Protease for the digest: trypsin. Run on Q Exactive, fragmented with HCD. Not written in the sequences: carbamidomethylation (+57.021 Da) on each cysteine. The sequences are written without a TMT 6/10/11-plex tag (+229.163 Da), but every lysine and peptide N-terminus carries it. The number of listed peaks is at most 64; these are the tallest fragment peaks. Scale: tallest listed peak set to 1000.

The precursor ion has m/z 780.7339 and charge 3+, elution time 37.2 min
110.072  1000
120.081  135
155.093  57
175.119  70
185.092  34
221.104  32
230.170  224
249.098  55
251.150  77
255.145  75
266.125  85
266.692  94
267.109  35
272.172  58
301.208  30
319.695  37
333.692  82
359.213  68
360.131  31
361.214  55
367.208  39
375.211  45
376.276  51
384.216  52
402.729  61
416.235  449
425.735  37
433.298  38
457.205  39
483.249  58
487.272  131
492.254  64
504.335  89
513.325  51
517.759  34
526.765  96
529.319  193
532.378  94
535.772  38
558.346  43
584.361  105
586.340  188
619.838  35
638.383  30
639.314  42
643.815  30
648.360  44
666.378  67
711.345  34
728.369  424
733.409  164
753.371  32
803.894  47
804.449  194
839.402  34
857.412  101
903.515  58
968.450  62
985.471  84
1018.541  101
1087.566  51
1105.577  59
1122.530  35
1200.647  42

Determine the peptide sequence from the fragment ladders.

Taking the precursor at m/z 780.7339 with its charge of 3+, we get a neutral mass of 2339.180 Da.

y series from the C-terminal end, starting value H2O + H+ (19.018):
y1 175.119: +156.101 = R
y2 272.172: +97.053 = P
y ion 728.369: +456.197 = an unresolved gap
y ion 857.412: +129.043 = E
y ion 985.471: +128.059 = Q
y ion 1122.530: +137.059 = H
How far from the last y ion to MH+? 1217.66 = an unresolved gap

The b ladder begins at 1.007 (a proton) and is read from the N-terminus:
b1 359.213: +358.206 = E with the terminal +229.16
b2 487.272: +128.059 = Q
b3 586.340: +99.068 = V
b4 733.409: +147.069 = F
b5 804.449: +71.040 = A
b6 903.515: +99.066 = V
b7 1018.541: +115.026 = D
b8 1105.577: +87.036 = S

Between the cleavages of b 1105.577 and y 1122.530, by the precursor mass: 113.09 = L/I

What the steps support is EQVFAVDSLHQE[gap 456.197]PR; they leave the rest open. I and L are not distinguished.

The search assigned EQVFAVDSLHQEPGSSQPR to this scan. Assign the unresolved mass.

PGSSQ accounts for the 456.197 gap (calc. 456.197).
Its calculated mass is 2339.171 Da, and the precursor gives 2339.180.

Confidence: 99%
Peak labels: 175.119 is y1, 272.172 is y2, 728.369 is y7, 857.412 is y8, 985.471 is y9, 1122.530 is y10, 359.213 is b1, 487.272 is b2, 586.340 is b3, 733.409 is b4, 804.449 is b5, 903.515 is b6, 1018.541 is b7, 1105.577 is b8, 255.145 is y2-NH3, 711.345 is y7-NH3, 839.402 is y8-H2O, 968.450 is y9-NH3, 1087.566 is b8-H2O, 1200.647 is b9-H2O, 558.346 is a3, 251.150 is internal-LH, 266.125 is internal-HQ, 457.205 is internal-PGSSQ, 110.072 is imm H, 120.081 is imm F, 230.170 is intact tag